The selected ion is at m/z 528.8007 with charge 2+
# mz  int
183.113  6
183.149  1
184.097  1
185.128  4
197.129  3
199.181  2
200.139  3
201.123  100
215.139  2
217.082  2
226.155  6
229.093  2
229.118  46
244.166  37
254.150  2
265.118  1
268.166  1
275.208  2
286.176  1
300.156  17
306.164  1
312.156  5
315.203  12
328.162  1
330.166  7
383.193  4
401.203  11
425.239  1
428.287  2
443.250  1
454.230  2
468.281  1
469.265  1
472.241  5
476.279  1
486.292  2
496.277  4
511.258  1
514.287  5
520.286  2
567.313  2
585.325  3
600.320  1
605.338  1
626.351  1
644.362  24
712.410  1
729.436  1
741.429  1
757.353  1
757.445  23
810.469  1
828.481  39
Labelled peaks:
- y2 +PK, 244.166
- y3 +A, 315.203
- y4 +L, 428.287
- y6 +DT, 644.362
- y7 +I, 757.445
- y8 +A, 828.481
- b2 +DL, 229.118
- b3 +A, 300.156
- y2-H2O, 226.155
- y6-H2O, 626.351
- y8-H2O, 810.469
- a2, 201.123
- parent-NH3²⁺, 520.286
- internal LA, 185.128
- internal TL-H2O, 197.129
- internal TL, 215.139
- internal DT, 217.082
- internal TLA-H2O, 268.166
- internal TLA, 286.176
- internal IDT-H2O, 312.156
- internal IDT, 330.166
- internal AIDT, 401.203
- internal IDTL, 443.250
Suggested sequence: DLAIDTLAPK (98%)
Monoisotopic mass: 1055.5863 Da
Precursor error: +0.5 ppm
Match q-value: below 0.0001
Protein: Molybdenum cofactor biosynthesis bifunctional protein (moaCB, P59014)
Species: Chlorobaculum tepidum
Neutral mass: 1055.587 Da
Order taken from the database: D1-L2, D5-T6, P9-K10

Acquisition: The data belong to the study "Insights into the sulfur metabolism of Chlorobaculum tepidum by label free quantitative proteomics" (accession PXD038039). The sample originates from Chlorobaculum tepidum TLS. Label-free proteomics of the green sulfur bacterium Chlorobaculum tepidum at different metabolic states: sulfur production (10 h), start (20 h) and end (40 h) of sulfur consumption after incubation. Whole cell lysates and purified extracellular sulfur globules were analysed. Enzymatic digestion was performed using trypsin. Fragmentation: HCD.